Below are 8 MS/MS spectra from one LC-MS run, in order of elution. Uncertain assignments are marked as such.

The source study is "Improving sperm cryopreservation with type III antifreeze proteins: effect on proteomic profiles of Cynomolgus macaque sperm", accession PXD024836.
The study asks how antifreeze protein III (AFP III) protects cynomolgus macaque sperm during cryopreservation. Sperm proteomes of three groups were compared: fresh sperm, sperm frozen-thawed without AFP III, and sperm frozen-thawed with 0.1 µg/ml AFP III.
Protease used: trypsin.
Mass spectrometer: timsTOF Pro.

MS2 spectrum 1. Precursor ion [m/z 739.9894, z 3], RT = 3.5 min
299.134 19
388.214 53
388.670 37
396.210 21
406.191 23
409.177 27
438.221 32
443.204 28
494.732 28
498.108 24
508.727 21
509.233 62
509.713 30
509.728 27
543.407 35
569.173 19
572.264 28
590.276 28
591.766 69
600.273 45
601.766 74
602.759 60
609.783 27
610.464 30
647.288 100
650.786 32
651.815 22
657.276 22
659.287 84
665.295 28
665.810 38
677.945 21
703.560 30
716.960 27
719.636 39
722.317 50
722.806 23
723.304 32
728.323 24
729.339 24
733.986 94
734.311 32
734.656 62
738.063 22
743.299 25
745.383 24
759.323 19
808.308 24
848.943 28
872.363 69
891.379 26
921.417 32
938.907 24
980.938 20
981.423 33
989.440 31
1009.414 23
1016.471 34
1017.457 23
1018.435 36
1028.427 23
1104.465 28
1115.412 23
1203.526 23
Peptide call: GGQVHHGTQNPSQDQGN[Deamidated]SPSGK
Posterior probability: 75%
Fragment ions: 299.13: NPS internal, 388.21: y4, 443.20: b9-NH3^2, 508.73: b10^2, 509.73: y10^2, 572.26: y6-H2O, 590.28: y6, 591.77: b12-H2O^2, 601.77: y12^2, 647.29: y7, 722.32: b14^2, 722.81: y14^2, 723.30: y14^2 iso1, 733.99: parent-H2O^3, 734.31: parent-NH3^3, 872.36: b17^2, 938.91: y18^2, 1016.47: b10, 1018.44: y10

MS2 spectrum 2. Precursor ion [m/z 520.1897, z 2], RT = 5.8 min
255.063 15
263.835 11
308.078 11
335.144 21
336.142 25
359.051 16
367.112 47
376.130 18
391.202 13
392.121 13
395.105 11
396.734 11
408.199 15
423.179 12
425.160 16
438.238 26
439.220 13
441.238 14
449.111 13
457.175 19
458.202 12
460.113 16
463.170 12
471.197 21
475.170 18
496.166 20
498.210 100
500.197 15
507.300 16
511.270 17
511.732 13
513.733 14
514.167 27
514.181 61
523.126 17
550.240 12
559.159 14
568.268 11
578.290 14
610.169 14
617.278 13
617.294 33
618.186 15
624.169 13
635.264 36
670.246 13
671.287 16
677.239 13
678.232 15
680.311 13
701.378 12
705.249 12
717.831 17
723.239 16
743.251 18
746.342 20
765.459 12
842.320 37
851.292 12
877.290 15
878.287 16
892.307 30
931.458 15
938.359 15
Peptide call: FD[Dehydrated]C[Carbamidomethyl]HYC[Carbamidomethyl]R
Posterior probability: 90%
Chemical formula: C44H58N14O12S2
Monoisotopic mass: 1038.3800 Da
Matched intensity: 18%
Bond coverage: 4 of 6
Fragment ions: 335.14: y2, 498.21: y3, 635.26: y4, 677.24: a5, 705.25: b5, 892.31: y6

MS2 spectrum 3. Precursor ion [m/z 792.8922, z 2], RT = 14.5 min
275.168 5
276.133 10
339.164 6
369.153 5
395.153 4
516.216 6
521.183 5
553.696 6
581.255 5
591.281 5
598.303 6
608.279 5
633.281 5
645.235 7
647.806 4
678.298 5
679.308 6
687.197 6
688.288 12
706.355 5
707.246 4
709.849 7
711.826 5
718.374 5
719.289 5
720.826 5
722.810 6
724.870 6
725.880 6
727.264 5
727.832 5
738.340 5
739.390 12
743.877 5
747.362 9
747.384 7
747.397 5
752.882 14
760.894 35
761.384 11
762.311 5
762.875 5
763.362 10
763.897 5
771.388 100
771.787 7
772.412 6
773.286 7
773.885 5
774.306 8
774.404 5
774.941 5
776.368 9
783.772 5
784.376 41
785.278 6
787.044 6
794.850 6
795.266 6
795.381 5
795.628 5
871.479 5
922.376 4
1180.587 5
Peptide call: no peptide assigned

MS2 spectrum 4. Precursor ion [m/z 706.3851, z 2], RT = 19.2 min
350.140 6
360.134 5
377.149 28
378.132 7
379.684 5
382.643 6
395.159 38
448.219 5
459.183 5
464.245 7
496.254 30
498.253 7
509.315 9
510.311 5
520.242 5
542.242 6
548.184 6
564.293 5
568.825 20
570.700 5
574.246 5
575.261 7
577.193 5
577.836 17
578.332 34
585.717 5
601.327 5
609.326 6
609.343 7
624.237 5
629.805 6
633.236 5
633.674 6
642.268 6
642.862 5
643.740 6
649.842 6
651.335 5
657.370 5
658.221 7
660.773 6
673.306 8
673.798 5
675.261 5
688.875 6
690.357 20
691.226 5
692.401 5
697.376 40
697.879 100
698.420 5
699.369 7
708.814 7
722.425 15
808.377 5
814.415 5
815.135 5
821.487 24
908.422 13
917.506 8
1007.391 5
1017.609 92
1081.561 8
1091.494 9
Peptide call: QEHPVVLLPSHR
Posterior probability: 99%
Chemical formula: C63H102N20O17
Monoisotopic mass: 1410.7732 Da
Matched intensity: 59%
Bond coverage: 6 of 11
Fragment ions: 377.15: b3-H2O, 378.13: b3-NH3, 395.16: b3, 496.25: y4, 509.32: y9^2, 568.83: y10-H2O^2, 574.25: b5-NH3, 577.84: y10^2, 609.34: y5, 690.36: b6, 697.38: parent-H2O^2, 697.88: parent-NH3^2, 722.43: y6, 821.49: y7, 1017.61: y9

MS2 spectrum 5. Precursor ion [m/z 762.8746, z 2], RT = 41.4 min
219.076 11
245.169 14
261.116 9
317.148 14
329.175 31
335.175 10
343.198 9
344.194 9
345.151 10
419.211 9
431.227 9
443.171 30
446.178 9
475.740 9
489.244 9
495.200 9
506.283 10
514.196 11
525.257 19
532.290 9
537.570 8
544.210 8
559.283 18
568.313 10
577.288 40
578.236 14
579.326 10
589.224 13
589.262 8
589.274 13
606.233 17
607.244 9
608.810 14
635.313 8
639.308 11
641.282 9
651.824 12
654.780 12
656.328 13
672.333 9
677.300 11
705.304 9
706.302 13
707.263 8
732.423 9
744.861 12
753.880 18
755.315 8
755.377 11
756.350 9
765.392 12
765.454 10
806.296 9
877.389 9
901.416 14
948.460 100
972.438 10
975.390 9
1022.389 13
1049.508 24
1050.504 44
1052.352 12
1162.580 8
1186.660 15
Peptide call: unknown

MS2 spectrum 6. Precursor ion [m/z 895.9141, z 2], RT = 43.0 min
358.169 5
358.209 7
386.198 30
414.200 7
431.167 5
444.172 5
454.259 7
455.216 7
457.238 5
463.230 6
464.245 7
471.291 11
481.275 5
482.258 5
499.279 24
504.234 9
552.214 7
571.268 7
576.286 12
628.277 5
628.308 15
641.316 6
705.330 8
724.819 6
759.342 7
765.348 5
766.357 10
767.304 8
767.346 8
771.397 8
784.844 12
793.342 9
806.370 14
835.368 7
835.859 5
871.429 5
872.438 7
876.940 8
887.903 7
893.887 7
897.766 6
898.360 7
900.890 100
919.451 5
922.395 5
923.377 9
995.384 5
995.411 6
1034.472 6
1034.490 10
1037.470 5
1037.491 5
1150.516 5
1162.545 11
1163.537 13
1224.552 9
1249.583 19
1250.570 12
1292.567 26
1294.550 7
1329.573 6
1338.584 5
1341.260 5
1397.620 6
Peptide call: ADK[Carbamyl]VDWLQSQNGVC[Carbamidomethyl]K
Posterior probability: 30%
Also possible: [Carbamyl]-ADKVDWLQSQNGVC[Carbamidomethyl]K [5%]
Too few site-determining ions to place the modification firmly.
Fragment ions for the first candidate: 358.17: b3, 457.24: b4, 463.23: y4, 705.33: y6, 871.43: b7

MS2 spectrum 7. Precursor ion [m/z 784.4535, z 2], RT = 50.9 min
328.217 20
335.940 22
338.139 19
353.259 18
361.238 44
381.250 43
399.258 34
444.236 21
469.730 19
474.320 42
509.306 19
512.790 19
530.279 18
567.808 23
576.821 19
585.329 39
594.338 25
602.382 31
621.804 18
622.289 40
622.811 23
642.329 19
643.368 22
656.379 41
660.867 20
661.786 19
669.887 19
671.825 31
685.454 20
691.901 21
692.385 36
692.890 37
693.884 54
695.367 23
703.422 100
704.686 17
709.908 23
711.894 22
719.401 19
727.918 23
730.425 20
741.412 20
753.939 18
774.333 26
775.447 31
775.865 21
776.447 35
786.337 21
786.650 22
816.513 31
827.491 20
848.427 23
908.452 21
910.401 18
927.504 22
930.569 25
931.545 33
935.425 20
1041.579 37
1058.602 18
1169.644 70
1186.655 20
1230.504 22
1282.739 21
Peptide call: LATIQQ[Ammonia-loss]NLTQLTLK
Posterior probability: 40%
Also possible: LATIQ[Ammonia-loss]QNLTQLTLK [30%]; LATIQQN[Ammonia-loss]LTQLTLK [5%]
Too few site-determining ions to place the modification firmly.
Fragment ions for the first candidate: 361.24: y3, 381.25: b4-H2O, 399.26: b4, 474.32: y4, 509.31: b5-H2O, 512.79: y9-NH3^2, 576.82: y10-NH3^2, 585.33: y10^2, 602.38: y5, 692.39: y12^2, 692.89: y12^2 iso1, 703.42: y6, 719.40: y13-NH3^2, 727.92: y13^2, 775.45: parent-H2O^2, 816.51: y7, 930.57: y8, 1041.58: y9, 1169.64: y10, 1282.74: y11

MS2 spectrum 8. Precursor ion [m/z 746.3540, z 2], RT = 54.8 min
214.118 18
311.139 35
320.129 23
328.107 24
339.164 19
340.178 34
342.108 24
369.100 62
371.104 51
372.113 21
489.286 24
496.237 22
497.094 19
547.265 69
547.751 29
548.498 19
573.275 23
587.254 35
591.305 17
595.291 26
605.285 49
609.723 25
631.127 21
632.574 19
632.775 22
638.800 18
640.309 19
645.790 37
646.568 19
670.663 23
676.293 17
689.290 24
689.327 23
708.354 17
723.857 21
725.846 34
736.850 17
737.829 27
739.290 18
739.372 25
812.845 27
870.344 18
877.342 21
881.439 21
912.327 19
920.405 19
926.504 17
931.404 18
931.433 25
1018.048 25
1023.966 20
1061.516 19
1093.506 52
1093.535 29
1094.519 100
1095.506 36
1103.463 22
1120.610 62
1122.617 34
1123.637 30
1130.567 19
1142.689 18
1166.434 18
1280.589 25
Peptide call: NVANPDDLDFMLK
Posterior probability: 45%
Fragment ions: 214.12: b2, 547.27: y9^2, 595.29: y10-H2O^2, 689.33: y12^2, 881.44: y7, 1093.54: y9